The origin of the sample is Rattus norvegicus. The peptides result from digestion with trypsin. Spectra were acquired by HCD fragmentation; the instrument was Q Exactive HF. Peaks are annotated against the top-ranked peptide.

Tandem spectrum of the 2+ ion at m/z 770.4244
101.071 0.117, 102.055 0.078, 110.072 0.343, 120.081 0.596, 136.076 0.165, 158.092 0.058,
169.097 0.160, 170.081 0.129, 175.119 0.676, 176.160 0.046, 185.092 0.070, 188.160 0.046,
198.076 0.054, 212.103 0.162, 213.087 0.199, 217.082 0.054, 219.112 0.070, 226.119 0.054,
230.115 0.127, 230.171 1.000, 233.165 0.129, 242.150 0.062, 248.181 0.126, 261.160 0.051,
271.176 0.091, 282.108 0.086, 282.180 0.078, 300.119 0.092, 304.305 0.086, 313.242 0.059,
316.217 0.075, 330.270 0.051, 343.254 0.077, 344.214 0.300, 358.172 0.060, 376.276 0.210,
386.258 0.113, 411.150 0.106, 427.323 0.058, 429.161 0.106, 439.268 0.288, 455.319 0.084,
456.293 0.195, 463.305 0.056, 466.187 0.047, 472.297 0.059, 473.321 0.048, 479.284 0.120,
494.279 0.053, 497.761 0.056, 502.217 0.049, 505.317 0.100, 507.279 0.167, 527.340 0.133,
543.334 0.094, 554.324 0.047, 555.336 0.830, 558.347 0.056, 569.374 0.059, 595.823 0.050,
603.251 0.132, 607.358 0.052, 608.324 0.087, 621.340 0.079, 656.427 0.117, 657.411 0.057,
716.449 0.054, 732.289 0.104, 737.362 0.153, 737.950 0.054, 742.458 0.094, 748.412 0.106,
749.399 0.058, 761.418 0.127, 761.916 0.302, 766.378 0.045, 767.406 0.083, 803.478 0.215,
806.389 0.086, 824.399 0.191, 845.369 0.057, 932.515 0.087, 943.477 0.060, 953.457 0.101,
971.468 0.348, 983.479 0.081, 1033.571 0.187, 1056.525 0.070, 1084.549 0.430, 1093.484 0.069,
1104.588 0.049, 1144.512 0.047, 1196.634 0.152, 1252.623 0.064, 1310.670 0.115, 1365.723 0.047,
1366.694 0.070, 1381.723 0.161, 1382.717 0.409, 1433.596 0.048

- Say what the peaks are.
  y1 +R (175.12) | y4 +PAL (456.29) | y5 +L (569.37) | y6 +F (716.45) | y7 +S (803.48) | y8 +E (932.52) | y9 +T (1033.57) | y10 +Y (1196.63) | b1 +(tmt)-N (344.21) | b2 +Y (507.28) | b3 +T (608.32) | b4 +E (737.36) | b5 +S (824.40) | b6 +F (971.47) | b7 +L (1084.55) | b10 +PAL (1365.72) | y1-17 (158.09) | y2-17 (271.18) | y4-17 (439.27) | b5-18 (806.39) | b6-18 (953.46) | a1 (316.22) | a2 (479.28) | a6 (943.48) | precursor-18^2+ (761.42) | precursor-17^2+ (761.92) | LPA internal (282.18) | immonium E (102.06) | immonium F (120.08) | immonium Y (136.08) | intact tag (230.17)

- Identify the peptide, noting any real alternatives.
  (tmt)-NYTESFLPALR [99%]

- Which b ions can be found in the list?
  b1, b2, b3, b4, b5, b6, b7 and b10.

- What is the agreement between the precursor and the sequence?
  Theoretical m/z = 770.4221, thus error = +3.0 ppm.